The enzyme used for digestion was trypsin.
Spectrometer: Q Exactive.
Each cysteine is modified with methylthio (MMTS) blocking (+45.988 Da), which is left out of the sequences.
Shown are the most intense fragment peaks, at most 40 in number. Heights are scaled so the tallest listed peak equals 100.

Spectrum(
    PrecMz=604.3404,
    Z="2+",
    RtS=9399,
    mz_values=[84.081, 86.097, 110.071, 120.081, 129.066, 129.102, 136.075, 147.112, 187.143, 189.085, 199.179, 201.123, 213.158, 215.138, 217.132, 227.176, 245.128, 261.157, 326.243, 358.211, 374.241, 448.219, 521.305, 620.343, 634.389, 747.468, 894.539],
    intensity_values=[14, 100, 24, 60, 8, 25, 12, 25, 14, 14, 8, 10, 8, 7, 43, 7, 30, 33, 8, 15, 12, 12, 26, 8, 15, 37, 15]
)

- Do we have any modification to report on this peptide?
  None.

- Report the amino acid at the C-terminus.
  K (lysine).

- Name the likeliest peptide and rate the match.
  #1 DTPFILFLNK, probability 99%

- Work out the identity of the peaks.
  147.11 [y1], 261.16 [y2], 374.24 [y3], 521.31 [y4], 634.39 [y5], 747.47 [y6], 894.54 [y7], 129.10 [y1-H2O], 189.09 [a2], 199.18 [internal IL-CO], 217.13 [internal PF-CO], 227.18 [internal IL], 245.13 [internal PF], 358.21 [internal PFI], 84.08 [K-NH3 immonium], 86.10 [L/I immonium], 120.08 [F immonium]

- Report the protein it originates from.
  Guanine nucleotide-binding protein alpha-1 subunit (GPA1, P08539), residues 380 to 389.

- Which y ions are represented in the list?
  y1, y2, y3, y4, y5, y6 and y7.